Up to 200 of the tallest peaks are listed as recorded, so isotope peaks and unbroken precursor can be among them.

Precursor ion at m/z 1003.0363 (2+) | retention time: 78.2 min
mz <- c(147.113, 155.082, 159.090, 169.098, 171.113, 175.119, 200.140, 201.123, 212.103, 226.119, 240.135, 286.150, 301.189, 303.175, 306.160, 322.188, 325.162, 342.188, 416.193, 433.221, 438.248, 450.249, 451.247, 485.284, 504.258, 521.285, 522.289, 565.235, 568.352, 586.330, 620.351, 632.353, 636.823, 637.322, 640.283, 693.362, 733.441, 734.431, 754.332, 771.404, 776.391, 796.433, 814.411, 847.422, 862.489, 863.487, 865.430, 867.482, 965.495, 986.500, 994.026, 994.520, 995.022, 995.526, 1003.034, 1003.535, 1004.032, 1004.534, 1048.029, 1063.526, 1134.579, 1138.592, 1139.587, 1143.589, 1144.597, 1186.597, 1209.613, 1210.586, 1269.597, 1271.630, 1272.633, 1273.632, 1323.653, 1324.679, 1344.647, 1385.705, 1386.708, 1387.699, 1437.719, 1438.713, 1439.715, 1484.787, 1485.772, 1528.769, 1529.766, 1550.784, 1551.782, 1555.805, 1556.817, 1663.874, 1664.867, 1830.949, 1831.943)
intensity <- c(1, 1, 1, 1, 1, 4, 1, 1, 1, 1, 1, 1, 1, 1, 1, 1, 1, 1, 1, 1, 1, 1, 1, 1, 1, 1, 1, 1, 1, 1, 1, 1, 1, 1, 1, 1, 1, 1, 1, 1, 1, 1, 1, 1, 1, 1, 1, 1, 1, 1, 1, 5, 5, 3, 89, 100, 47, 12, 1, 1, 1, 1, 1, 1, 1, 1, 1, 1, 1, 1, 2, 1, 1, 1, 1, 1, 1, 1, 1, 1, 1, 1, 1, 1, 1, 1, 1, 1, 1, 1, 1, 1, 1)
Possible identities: {"ANRLLNNAFEELVAFQR": "99%"}
Modifications: none; Calculated mass: 2004.0541 Da; Mass error: +2.0 ppm; Intensity explained: 92%; Cleavages seen: 13 of 16; Protein: DNA replication licensing factor MCM3 (Mcm3, P25206); Protein's organism: Mus musculus; Precursor neutral mass: 2004.058 Da; Order taken from the database: A1-R3, F9-E10
Explained peaks: 171.113 VA internal | 175.119 y(1)+ | 286.150 y(2)-NH3+ | 303.175 y(2)+ | 325.162 b(3)-NH3+ | 342.188 b(3)+ | 433.221 y(3)-NH3+ | 438.248 b(4)-NH3+ | 450.249 y(3)+ | 504.258 y(4)-NH3+ | 521.285 y(4)+ | 522.289 y(4)+ 13C | 568.352 b(5)+ | 620.351 y(5)+ | 636.823 b(11)++ | 637.322 b(11)++ 13C | 693.362 b(12)++ | 733.441 y(6)+ | 796.433 b(7)+ | 862.489 y(7)+ | 863.487 y(7)+ 13C | 867.482 b(8)+ | 994.026 p-H2O++ | 994.520 p-NH3++ | 995.022 p-NH3++ 13C | 995.526 p-NH3++ 13C2 | 1003.034 p++ | 1003.535 p++ 13C | 1004.032 p++ 13C2 | 1004.534 p++ 13C3 | 1138.592 y(9)+ | 1139.587 y(9)+ 13C | 1143.589 b(10)+ | 1144.597 b(10)+ 13C | 1209.613 y(10)+ | 1272.633 b(11)+ | 1273.632 b(11)+ 13C | 1323.653 y(11)+ | 1385.705 b(12)+ | 1386.708 b(12)+ 13C | 1437.719 y(12)+ | 1438.713 y(12)+ 13C | 1439.715 y(12)+ 13C2 | 1484.787 b(13)+ | 1550.784 y(13)+ | 1551.782 y(13)+ 13C | 1555.805 b(14)+ | 1556.817 b(14)+ 13C | 1663.874 y(14)+ | 1664.867 y(14)+ 13C | 1830.949 b(16)+ | 1831.943 b(16)+ 13C

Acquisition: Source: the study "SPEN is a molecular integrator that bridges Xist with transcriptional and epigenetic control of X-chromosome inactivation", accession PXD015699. In terms of species, the sample is from Mus musculus. Experimental condition: material: nuclear extract; extract: GFP-trap immunoprecipitate. The peptides result from digestion with trypsin. Instrument: Q Exactive HF-X; fragmentation: HCD.